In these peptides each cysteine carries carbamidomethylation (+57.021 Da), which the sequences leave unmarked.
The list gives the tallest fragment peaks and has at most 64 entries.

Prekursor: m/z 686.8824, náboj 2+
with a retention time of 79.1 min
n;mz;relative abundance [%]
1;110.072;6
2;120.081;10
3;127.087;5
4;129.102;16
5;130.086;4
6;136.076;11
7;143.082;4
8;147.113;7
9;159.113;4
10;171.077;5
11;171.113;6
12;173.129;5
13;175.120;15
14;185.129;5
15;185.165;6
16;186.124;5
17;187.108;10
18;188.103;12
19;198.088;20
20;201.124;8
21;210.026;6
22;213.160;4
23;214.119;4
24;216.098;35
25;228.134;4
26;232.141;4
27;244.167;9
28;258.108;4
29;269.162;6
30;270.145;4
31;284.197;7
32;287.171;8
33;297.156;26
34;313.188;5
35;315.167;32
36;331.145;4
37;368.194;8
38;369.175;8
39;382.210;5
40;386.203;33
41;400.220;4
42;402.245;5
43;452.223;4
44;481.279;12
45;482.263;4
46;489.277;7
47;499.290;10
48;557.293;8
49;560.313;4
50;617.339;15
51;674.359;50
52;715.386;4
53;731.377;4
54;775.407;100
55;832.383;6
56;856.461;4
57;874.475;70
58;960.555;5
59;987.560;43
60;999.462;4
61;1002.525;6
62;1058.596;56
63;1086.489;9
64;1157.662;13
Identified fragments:
m/z 775.41: y(9)
m/z 874.48: y(10)
m/z 1058.60: y(12)
m/z 674.36: y(8)
m/z 987.56: y(11)
m/z 216.10: b(2)
m/z 386.20: b(4)
m/z 315.17: b(3)
m/z 297.16: b(3)-H2O
m/z 198.09: b(2)-H2O
m/z 617.34: y(7)
m/z 175.12: y(1)
m/z 1157.66: y(13)
m/z 188.10: a(2)
m/z 481.28: b(5)-H2O
m/z 499.29: b(5)
m/z 368.19: b(4)-H2O
m/z 201.12: int. TV
m/z 369.18: b(4)-NH3
m/z 287.17: a(3)
m/z 489.28: y(5)
m/z 284.20: int. VAL
m/z 171.11: int. VA
m/z 185.17: int. LV-CO
m/z 402.25: y(4)
m/z 185.13: int. AL
m/z 173.13: int. TV-CO
m/z 560.31: y(6)
m/z 228.13: int. GLG
m/z 232.14: y(2)
m/z 482.26: b(5)-NH3
m/z 856.46: y(10)-H2O
m/z 213.16: int. LV
Putative IDs:
* NTVALVTGGASGLGR, 99%
Mods: none
Monoisotopic mass: 1371.7470 Da
Precursor mass error: +2.3 ppm
Share of listed intensity explained: 77%
Protein: 3-hydroxyacyl-CoA dehydrogenase type-2 (DPMN_000491, A0A9D4RRT7)
Position in protein: 9-23
Neutral mass: 1371.750 Da
Residues whose order the peaks leave open: N1-T2, G12-L13

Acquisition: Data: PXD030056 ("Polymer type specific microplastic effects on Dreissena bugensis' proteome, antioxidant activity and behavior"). The sample originates from Dreissena rostriformis bugensis. Experimental condition: material: digestive gland. The digestion used trypsin. Analysis was carried out on Q Exactive HF-X.